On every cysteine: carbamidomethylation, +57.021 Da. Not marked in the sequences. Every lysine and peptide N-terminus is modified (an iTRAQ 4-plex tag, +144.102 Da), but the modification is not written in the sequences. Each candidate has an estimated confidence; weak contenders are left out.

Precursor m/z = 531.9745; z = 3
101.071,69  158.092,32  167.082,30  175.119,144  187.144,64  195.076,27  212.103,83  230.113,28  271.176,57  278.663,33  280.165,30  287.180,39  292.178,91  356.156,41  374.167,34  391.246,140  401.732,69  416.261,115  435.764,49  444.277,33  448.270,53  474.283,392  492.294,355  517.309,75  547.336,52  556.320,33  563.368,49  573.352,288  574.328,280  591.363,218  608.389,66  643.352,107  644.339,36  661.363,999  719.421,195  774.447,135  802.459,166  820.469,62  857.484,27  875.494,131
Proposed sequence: FVTVQTISGTGALR
Estimated confidence: 99%
Elemental formula: C68[13C]3H120N19[15N]O21 | Share of listed intensity explained: 88% | Backbone bonds with an ion: 11 of 13 | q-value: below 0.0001 | Protein match: Aspartate aminotransferase, mitochondrial (Got2, P05202) | Location: 126-139 | Organism: Mus musculus | Measured neutral mass: 1592.902 Da
Interpreted peaks:
101.071,69[imm Q]  158.092,32[y1-NH3]  167.082,30[unassigned]  175.119,144[y1]  187.144,64[unassigned]  195.076,27[unassigned]  212.103,83[internal-QT-H2O]  230.113,28[internal-QT]  271.176,57[y2-NH3]  278.663,33[y6-H2O 2+]  280.165,30[unassigned]  287.180,39[unassigned]  292.178,91[b1]  356.156,41[unassigned]  374.167,34[unassigned]  391.246,140[b2]  401.732,69[unassigned]  416.261,115[y4]  435.764,49[unassigned]  444.277,33[unassigned]  448.270,53[unassigned]  474.283,392[b3-H2O]  492.294,355[b3]  517.309,75[y5]  547.336,52[unassigned]  556.320,33[y6-H2O]  563.368,49[a4]  573.352,288[b4-H2O]  574.328,280[y6]  591.363,218[b4]  608.389,66[unassigned]  643.352,107[y7-H2O]  644.339,36[y7-NH3]  661.363,999[y7]  719.421,195[b5]  774.447,135[y8]  802.459,166[b6-H2O]  820.469,62[b6]  857.484,27[y9-H2O]  875.494,131[y9]

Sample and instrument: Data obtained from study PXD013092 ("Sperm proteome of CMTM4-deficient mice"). The origin of the sample is Mus musculus. Sample conditions: material: sperm; itraq mix: Cmtm4 knockout and wild type. The proteins underwent trypsin digestion. The instrument in this experiment was Q Exactive.